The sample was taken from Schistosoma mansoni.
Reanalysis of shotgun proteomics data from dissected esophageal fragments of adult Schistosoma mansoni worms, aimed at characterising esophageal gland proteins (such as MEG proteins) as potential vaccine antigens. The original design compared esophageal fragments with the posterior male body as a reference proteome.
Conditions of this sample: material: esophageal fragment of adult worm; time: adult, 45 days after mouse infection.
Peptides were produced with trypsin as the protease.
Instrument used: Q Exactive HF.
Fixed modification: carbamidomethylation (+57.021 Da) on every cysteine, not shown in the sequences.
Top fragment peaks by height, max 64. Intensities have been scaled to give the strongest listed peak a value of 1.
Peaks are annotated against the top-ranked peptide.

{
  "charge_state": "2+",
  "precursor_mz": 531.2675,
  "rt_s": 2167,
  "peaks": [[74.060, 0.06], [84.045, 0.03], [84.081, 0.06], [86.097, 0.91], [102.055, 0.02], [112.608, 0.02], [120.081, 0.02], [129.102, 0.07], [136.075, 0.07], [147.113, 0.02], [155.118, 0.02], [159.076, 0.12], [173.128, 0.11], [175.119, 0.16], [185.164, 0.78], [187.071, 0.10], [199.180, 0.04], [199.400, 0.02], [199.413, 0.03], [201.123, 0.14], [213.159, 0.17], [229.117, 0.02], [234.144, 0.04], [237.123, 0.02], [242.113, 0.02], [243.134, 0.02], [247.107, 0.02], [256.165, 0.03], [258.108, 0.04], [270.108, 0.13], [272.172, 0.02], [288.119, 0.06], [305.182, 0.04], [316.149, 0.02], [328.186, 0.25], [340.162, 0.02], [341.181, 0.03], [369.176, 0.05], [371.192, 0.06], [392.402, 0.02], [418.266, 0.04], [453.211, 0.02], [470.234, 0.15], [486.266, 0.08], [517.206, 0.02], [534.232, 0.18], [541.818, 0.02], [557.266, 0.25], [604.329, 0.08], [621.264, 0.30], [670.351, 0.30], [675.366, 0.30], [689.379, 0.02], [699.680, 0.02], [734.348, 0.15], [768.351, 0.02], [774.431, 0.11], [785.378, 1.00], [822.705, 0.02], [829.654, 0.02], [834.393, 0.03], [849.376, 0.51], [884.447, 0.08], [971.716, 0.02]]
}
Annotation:
* 86.097 = Imm-L/I
* 173.128 = internal IS-CO
* 175.119 = y_1
* 185.164 = a_2
* 201.123 = internal IS
* 213.159 = b_2
* 229.117 = internal DI
* 316.149 = internal DIS
* 328.186 = b_3
* 470.234 = y_4-CH4SO
* 517.206 = y_4-NH3
* 534.232 = y_4
* 557.266 = y_5-CH4SO
* 621.264 = y_5
* 670.351 = y_6-CH4SO
* 734.348 = y_6
* 785.378 = y_7-CH4SO
* 849.376 = y_7
* 884.447 = y_8-CH4SO
Candidate: LVDISPM(+15.99)DR
How sure: 0.99
PTMs: oxidation on M7; Cleavages seen: 5 of 8; Observed mass: 1060.520 Da; Residues whose order the peaks leave open: L1-V2, P6-D8